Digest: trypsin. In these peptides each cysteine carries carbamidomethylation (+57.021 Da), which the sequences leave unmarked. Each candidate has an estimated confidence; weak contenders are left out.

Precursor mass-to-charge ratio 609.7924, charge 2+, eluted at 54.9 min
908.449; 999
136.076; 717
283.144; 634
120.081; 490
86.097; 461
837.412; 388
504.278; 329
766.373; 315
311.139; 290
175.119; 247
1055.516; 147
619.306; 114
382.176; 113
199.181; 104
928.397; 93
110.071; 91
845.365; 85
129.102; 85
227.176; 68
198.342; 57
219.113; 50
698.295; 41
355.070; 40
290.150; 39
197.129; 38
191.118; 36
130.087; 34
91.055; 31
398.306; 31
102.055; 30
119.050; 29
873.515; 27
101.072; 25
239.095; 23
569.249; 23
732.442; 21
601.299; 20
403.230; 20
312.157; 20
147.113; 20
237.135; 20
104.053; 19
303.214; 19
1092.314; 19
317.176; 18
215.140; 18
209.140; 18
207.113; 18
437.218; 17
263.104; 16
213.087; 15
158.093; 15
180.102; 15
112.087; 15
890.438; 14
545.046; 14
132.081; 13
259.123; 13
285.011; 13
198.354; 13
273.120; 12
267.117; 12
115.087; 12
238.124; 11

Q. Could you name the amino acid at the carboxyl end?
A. It is arginine (R).

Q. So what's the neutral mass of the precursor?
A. The calculation (m/z − 1.00728) × 2 returns 1217.570 Da.

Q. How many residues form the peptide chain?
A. Number of residues: 10.

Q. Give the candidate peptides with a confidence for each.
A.
1. YFAAFDTIDR	firm

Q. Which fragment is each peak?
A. L/I immonium (86.097), R-NH3 immonium (112.087), F immonium (120.081), Y immonium (136.076), y1-NH3 (158.093), y1 (175.119), int. FA-CO (191.118), int. TI-H2O (197.129), int. TI (215.140), int. FA (219.113), int. FD (263.104), y2-NH3 (273.120), a2 (283.144), int. FAA (290.150), b2 (311.139), b3 (382.176), y3 (403.230), int. FAAF (437.218), y4 (504.278), y5-H2O (601.299), y5 (619.306), y6 (766.373), y7 (837.412), y8-H2O (890.438), y8 (908.449), y9 (1055.516)

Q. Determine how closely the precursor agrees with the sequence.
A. Since the calculated m/z is 609.7931, the error works out to -1.2 ppm.

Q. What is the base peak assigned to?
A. Ion y8 is the peak at m/z 908.449: the last 8 residues (AAFDTIDR), charge 1+.